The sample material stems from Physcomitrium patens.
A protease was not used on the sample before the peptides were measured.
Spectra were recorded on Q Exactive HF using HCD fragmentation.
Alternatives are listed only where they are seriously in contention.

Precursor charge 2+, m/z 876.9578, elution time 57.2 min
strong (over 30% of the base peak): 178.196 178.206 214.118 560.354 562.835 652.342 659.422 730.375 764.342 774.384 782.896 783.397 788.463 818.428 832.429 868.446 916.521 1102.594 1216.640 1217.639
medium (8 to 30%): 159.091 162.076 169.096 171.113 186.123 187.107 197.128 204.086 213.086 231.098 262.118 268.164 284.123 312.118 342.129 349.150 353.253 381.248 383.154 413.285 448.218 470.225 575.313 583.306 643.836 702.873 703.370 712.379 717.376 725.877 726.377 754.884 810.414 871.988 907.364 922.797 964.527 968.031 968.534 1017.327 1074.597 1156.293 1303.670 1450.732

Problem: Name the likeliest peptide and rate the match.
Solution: GVKKFVEGAWNSFNVA, 0.99

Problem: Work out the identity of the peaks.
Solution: imm. W (159.091) | y2-H2O (171.113) | b3-NH3 (268.164) | internal-NSF (349.150) | b4 (413.285) | internal-SFNV (448.218) | b5 (560.354) | b12++ (652.342) | b6 (659.422) | b13++ (725.877) | b13++ iso1 (726.377) | b14-NH3++ (774.384) | b14++ (782.896) | b14++ iso1 (783.397) | b7 (788.463) | b15++ (832.429) | precursor-NH3++ (868.446) | b9 (916.521) | a10 (1074.597) | b10 (1102.594) | b11 (1216.640) | b11 iso1 (1217.639) | b12 (1303.670) | b13 (1450.732)